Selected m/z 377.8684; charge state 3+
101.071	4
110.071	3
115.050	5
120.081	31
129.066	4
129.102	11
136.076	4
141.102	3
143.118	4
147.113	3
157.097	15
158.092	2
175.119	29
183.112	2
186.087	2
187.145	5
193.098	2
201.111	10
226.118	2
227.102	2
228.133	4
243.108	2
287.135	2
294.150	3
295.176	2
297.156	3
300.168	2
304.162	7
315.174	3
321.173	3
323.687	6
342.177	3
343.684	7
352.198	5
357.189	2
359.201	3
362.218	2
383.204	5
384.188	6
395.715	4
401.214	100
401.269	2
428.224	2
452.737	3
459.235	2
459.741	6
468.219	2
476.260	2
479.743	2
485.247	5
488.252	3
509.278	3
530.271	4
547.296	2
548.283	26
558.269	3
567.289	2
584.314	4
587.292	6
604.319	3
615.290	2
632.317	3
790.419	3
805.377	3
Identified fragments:
| m/z | ion |
|---|---|
| 101.071 | int. GA-CO |
| 120.081 | immonium F |
| 129.066 | int. GA |
| 129.102 | a2 |
| 157.097 | b2 |
| 158.092 | y1-NH3 |
| 175.119 | y1 |
| 186.087 | int. AN |
| 201.111 | y3²⁺ |
| 227.102 | int. PE |
| 228.133 | b3 |
| 243.108 | int. GAN |
| 287.135 | y2-NH3 |
| 304.162 | y2 |
| 342.177 | b4 |
| 357.189 | b6-H2O²⁺ |
| 383.204 | y3-H2O |
| 384.188 | y3-NH3 |
| 395.715 | y5²⁺ |
| 401.214 | y3 |
| 428.224 | int. ANK(gg) |
| 452.737 | y6²⁺ |
| 479.743 | y7-NH3²⁺ |
| 485.247 | int. GANK(gg) |
| 488.252 | y7²⁺ |
| 530.271 | y4-H2O |
| 548.283 | y4 |
| 567.289 | b5-NH3 |
| 584.314 | b5 |
| 790.419 | y5 |
Top candidate: VGANK(gg)FPER, almost certain, 99%
Modifications: a diglycine remnant of ubiquitin on K5; Formula: C49H78N16O15; Theoretical neutral mass: 1130.5833 Da; Precursor error: +0.1 ppm; Share of listed intensity explained: 73%; Cleavages seen: 7 of 8; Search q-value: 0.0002; Observed mass: 1130.583 Da

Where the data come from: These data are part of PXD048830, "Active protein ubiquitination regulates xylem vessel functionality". Organism: Arabidopsis thaliana. Arabidopsis seedlings carrying inducible VND7-VP16-GR, vector control, and seiv6 or seiv9 suppressor mutants were treated with dexamethasone or DMSO for 6 h. Ubiquitinated peptides were enriched and profiled to see how VND7 induction changes ubiquitination and how seiv mutations disturb it. The sample: material: seedling; treatment: dexamethasone (DEX); dose: 10 uM; time: 6 h; medium: Murashige and Skoog medium; extract: ubiquitin remnant (K-ε-GG) peptide immunoprecipitation. Digestion enzyme: trypsin. Fragmentation was carried out by HCD, with Q Exactive Plus as the instrument.